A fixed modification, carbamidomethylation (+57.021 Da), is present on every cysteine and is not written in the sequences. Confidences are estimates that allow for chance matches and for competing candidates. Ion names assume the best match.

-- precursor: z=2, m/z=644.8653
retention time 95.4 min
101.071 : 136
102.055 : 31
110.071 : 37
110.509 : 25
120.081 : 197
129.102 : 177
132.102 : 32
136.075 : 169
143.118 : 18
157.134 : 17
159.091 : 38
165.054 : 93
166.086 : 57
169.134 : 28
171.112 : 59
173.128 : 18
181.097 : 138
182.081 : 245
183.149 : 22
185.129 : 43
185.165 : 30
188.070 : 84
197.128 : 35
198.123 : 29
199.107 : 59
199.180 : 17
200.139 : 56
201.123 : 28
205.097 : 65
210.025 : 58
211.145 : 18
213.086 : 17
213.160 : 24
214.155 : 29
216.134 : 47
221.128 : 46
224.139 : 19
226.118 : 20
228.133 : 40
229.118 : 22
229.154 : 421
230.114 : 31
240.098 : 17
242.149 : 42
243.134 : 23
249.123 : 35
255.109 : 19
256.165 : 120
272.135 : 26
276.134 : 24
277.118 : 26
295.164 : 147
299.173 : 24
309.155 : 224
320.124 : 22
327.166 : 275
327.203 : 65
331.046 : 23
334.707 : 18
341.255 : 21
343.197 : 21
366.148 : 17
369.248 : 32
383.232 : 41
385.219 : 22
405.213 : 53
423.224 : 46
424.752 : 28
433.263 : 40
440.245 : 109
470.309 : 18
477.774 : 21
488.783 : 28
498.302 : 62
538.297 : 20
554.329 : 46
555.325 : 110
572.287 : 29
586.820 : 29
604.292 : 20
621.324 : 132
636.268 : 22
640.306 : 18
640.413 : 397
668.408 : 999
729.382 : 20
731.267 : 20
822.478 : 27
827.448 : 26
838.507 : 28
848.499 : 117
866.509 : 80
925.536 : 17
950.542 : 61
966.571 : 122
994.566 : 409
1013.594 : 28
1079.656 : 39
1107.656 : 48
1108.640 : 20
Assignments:
- 182.08: y1+
- 295.16: y2+
- 423.22: y3+
- 621.32: y5+
- 272.14: b2+
- 385.22: b3+
- 498.30: b4+
- 555.33: b5+
- 668.41: b6+
- 334.71: b6++
- 383.23: b7++
- 866.51: b8+
- 994.57: b9+
- 1107.66: b10+
- 554.33: b10++
- 405.21: y3-H2O+
- 604.29: y5-NH3+
- 255.11: b2-NH3+
- 538.30: b5-NH3+
- 848.50: b8-H2O+
- 424.75: b8-H2O++
- 488.78: b9-H2O++
- 470.31: a4+
- 640.41: a6+
- 966.57: a9+
- 1079.66: a10+
- 309.16: PTQ-H2O internal
- 327.17: PTQ internal
- 343.20: TQL internal
- 101.07: imm(Q)
- 136.08: imm(Y)
Peptide call: DRILGIPTQLY (confident)
Protein: Pre-mRNA-processing factor 39 (PRPF39, Q86UA1)
Observed mass: 1287.716 Da
Order not fixed by the main ion series: D1-R2

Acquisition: The specimen is from Homo sapiens. Sample details: material: prefrontal cortex, sarkosyl-insoluble filament extract; clinical group: FTLD-TDP type C; extract: sarkosyl-insoluble, chymotrypsin digest; fraction: 1. Digest: chymotrypsin. Instrument: Q Exactive Plus (fragmentation by HCD).